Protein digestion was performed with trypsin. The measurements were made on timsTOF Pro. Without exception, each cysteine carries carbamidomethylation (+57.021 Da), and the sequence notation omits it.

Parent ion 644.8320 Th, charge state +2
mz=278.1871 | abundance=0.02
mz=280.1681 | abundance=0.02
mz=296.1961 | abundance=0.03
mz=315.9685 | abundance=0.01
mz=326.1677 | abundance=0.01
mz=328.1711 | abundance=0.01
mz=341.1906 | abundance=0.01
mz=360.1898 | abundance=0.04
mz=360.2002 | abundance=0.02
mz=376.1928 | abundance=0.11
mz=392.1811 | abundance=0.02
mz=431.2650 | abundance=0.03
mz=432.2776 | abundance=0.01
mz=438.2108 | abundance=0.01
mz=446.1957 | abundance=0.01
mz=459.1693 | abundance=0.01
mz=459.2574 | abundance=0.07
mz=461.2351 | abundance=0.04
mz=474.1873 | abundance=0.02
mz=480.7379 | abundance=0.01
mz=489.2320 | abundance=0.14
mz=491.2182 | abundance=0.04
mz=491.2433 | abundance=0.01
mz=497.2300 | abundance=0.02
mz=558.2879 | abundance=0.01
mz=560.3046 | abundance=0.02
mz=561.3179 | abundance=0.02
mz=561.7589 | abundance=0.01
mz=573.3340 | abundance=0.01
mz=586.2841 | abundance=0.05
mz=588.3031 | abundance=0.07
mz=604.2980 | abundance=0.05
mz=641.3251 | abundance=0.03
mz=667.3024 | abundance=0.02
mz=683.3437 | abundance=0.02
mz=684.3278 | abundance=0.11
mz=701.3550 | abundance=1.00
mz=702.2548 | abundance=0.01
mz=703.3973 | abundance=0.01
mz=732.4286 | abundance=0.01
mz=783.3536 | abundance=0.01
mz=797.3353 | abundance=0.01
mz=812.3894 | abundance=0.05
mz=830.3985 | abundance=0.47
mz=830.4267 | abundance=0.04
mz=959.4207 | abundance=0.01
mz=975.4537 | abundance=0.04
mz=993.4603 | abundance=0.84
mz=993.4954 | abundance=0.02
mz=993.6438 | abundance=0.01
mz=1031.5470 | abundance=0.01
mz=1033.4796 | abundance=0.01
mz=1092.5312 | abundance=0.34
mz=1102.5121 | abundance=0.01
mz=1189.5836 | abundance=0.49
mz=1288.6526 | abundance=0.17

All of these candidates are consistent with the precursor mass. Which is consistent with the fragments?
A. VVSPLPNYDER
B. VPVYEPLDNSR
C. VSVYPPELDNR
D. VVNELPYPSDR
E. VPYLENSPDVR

Candidate B. How many b and y ions does each candidate match? 1 for A, 12 for B, 1 for C, 1 for D and 3 for E.

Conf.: almost certain, 99%
Annotated peaks:
376.1928	y3+
491.2182	y4+
604.2980	y5+
701.3550	y6+
830.3985	y7+
993.4603	y8+
497.2300	y8++
1092.5312	y9+
1189.5836	y10+
296.1961	b3+
459.2574	b4+
588.3031	b5+
474.1873	y4-NH3+
586.2841	y5-H2O+
683.3437	y6-H2O+
684.3278	y6-NH3+
812.3894	y7-H2O+
975.4537	y8-H2O+
278.1871	b3-H2O+
431.2650	a4+
560.3046	a5+
1288.6526	p+
326.1677	int. PLD
360.1898	int. PVY
392.1811	int. VYE
489.2320	int. PVYE